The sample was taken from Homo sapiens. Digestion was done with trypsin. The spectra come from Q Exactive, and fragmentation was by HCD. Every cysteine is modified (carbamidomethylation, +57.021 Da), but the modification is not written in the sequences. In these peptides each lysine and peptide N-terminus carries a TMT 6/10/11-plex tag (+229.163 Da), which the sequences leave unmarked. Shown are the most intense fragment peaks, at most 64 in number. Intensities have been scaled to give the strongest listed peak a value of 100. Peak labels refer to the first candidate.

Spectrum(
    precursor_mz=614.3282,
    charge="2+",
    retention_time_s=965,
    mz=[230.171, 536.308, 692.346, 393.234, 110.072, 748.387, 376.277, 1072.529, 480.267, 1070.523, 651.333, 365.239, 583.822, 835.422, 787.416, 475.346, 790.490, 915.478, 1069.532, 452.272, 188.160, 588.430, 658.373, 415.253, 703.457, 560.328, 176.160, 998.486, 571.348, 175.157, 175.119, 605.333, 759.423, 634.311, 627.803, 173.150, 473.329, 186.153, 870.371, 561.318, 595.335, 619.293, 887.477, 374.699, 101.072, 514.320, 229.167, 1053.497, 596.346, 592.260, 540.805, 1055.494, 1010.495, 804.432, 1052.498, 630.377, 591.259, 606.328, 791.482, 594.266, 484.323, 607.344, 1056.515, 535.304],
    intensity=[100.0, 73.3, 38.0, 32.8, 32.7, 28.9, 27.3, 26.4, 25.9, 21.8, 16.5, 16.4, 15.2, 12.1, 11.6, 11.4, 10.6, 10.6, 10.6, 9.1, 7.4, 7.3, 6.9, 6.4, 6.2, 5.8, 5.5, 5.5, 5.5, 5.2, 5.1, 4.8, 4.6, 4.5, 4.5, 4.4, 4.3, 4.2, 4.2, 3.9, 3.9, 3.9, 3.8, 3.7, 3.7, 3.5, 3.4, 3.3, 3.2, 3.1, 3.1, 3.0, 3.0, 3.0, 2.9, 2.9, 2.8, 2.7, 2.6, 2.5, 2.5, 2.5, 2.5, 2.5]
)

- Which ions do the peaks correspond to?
    536.31 y5
  651.33 y6 +D
  748.39 y7 +P
  835.42 y8 +S
  393.23 b1 +Y
  480.27 b2 +S
  692.35 b4 +PD
  365.24 a1
  452.27 a2
  230.17 tag ion

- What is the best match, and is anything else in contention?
  YSPDGLYLA 90%

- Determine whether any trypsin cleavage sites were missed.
  No missed cleavages.